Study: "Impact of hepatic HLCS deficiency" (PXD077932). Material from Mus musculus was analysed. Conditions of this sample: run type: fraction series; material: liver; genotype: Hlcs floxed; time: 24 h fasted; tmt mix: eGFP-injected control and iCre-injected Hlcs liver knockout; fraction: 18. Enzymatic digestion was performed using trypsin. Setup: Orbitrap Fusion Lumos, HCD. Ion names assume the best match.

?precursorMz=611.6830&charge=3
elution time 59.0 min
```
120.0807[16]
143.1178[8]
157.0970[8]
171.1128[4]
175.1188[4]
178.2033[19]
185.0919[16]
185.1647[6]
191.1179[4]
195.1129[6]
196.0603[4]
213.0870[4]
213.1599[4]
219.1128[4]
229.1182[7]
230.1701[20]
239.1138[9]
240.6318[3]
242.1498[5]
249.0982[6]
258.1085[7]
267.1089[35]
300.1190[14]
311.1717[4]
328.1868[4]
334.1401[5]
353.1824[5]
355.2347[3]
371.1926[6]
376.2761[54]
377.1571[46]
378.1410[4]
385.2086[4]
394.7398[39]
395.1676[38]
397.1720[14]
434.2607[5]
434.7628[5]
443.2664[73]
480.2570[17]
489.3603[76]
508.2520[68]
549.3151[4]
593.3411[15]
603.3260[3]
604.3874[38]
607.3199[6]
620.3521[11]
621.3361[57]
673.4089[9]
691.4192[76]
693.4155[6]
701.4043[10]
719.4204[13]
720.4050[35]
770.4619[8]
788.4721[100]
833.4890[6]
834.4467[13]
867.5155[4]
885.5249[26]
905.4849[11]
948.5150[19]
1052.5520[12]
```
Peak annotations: 376.2761 [y1] | 489.3603 [y2] | 604.3874 [y3] | 691.4192 [y4] | 788.4721 [y5] | 394.7398 [y5++] | 885.5249 [y6] | 443.2664 [y6++] | 267.1089 [b2] | 395.1676 [b3] | 508.2520 [b4] | 621.3361 [b5] | 311.1717 [b5++] | 720.4050 [b6] | 833.4890 [b7] | 948.5150 [b8] | 673.4089 [y4-H2O] | 770.4619 [y5-H2O] | 867.5155 [y6-H2O] | 434.2607 [y6-H2O++] | 249.0982 [b2-H2O] | 377.1571 [b3-H2O] | 378.1410 [b3-NH3] | 603.3260 [b5-H2O] | 239.1138 [a2] | 480.2570 [a4] | 593.3411 [a5] | 157.0970 [int. PS-CO] | 185.0919 [int. PS] | 185.1647 [int. LV-CO] | 195.1129 [int. PP] | 213.0870 [int. DP] | 213.1599 [int. LV] | 229.1182 [int. LD] | 242.1498 [int. QI] | 258.1085 [int. EQ] | 300.1190 [int. PSD] | 328.1868 [int. VLD] | 353.1824 [int. EQI-H2O] | 355.2347 [int. QIL] | 371.1926 [int. EQI] | 397.1720 [int. DPPS] | 230.1701 [whole tag] | 434.7628 [y6-H2O++ isotope]
Match: HEQILVLDPPSDLK[TMT6plex]
Estimated probability: 99%
Modified residues: a TMT 6/10/11-plex tag on K14
Formula: C80[13C]4H138N19[15N]O25
Precursor error: +1.4 ppm
Intensity explained: 86%
Bonds covered: 12 of 13
Protein: Vesicle-associated membrane protein-associated protein A (Vapa, Q9WV55)
Protein's organism: Mus musculus